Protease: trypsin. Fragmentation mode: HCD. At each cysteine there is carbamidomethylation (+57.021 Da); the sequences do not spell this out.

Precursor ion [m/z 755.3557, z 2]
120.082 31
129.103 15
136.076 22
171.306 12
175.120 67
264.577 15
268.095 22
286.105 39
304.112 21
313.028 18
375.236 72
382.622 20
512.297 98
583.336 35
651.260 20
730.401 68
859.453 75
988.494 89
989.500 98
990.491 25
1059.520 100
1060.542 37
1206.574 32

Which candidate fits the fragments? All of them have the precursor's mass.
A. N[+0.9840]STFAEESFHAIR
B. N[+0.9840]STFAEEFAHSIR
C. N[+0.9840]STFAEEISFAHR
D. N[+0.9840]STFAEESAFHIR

B, i.e. N[+0.9840]STFAEEFAHSIR.

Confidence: high, 99%
Labelled peaks: 120.082 (immonium F), 175.120 (y1), 286.105 (b3-H2O), 304.112 (b3), 375.236 (y3), 512.297 (y4), 583.336 (y5), 651.260 (b6), 730.401 (y6), 859.453 (y7), 988.494 (y8), 989.500 (y8 iso1), 1059.520 (y9), 1206.574 (y10)